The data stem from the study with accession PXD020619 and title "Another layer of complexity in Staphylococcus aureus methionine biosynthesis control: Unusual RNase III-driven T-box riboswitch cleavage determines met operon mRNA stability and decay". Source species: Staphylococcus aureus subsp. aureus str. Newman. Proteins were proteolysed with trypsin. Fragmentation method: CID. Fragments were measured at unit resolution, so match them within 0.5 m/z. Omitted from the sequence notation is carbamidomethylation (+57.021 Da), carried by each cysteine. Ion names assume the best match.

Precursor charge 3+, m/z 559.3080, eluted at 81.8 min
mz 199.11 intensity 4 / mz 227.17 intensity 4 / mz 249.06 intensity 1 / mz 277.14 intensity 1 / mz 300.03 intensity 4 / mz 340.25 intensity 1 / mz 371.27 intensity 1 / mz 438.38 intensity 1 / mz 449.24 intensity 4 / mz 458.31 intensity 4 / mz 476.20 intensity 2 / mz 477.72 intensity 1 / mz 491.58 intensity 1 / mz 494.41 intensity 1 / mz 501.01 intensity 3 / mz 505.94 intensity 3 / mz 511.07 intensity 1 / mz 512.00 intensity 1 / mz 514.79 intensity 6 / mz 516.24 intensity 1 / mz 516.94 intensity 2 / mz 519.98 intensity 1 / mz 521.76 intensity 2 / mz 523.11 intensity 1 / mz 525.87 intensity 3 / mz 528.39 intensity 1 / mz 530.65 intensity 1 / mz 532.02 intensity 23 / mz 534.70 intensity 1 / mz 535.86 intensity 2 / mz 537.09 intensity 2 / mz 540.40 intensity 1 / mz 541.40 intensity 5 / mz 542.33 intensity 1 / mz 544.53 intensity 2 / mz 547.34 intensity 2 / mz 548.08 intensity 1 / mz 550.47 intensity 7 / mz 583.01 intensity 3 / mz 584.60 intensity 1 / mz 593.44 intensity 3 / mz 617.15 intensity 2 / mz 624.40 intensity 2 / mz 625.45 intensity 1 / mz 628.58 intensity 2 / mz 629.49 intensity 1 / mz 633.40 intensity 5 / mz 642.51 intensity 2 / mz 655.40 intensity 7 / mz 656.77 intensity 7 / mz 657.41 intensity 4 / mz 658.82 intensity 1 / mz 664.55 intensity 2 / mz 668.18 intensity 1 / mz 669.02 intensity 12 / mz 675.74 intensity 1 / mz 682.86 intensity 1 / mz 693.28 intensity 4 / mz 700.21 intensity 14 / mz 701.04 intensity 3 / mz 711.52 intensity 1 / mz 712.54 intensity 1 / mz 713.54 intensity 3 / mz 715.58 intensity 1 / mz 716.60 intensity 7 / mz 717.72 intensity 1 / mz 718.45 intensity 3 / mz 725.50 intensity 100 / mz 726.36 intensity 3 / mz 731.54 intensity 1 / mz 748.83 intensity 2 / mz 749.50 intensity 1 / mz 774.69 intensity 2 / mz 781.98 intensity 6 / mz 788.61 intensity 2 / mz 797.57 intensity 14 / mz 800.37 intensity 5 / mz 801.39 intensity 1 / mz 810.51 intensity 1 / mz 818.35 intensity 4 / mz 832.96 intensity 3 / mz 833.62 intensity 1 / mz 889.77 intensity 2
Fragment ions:
y11(2+)	669.02
y12(2+) +I	725.50
y13(2+) +I	781.98
b2 +II	227.17
a2	199.11
Candidate peptides:
#1 IIIATPQQWMTHTK[+8.0142] (prob. 99%)
Mods: a heavy SILAC label on K14 | Elemental formula: C70[13C]6H122N18[15N]2O20S | Calculated monoisotopic mass: 1674.9007 Da | Mass error: +0.9 ppm | Explained intensity: 36% | Source protein: Ribitol-5-phosphate cytidylyltransferase 1 (tarI1, Q99WW8) | Location: 49-62 | Precursor neutral mass: 1674.902 Da